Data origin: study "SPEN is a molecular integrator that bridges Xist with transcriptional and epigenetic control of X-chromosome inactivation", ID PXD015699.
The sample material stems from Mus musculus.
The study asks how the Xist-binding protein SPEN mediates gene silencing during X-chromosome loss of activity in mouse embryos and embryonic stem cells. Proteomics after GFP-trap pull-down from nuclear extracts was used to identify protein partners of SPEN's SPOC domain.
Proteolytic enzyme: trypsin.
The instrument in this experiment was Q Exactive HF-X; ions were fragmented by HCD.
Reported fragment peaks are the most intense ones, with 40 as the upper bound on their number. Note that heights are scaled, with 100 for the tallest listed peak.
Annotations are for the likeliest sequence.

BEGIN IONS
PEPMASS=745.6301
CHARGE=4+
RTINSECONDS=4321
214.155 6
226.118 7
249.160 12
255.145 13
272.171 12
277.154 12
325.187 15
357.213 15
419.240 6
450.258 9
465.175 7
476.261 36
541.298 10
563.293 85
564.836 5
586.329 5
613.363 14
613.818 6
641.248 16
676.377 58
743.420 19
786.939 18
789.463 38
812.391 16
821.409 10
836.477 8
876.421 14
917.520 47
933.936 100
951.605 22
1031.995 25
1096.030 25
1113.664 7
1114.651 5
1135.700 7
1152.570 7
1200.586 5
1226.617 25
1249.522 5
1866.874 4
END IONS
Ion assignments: 933.936 is b16(2+) | 563.293 is y5 | 676.377 is y6 | 917.520 is y8 | 789.463 is y7 | 476.261 is y4 | 1031.995 is b18(2+) | 1226.617 is b10 | 1096.030 is b19(2+) | 641.248 is internal PGQDQD | 812.391 is b14(2+) | 325.187 is internal PVQ | 876.421 is b15(2+) | 255.145 is y2-NH3 | 272.171 is y2 | 249.160 is a2 | 277.154 is b2 | 450.258 is y8-H2O(2+) | 1152.570 is b20(2+) | 613.818 is b10(2+) | 419.240 is y3 | 1200.586 is b21-NH3(2+) | 1866.874 is b16
Call: LYVELHRGEEPGQDQDPVQLLSGFPR (high, 90%)
PTMs: none
Molecular formula: C132H203N37O42
Calculated mass: 2978.4886 Da
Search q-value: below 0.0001
Protein match: UBX domain-containing protein 1 (Ubxn1, Q922Y1)
Measured neutral mass: 2978.491 Da
Stretches of unproven order: L1-Y2, V3-E10, P11-D14, P17-V18, P25-R26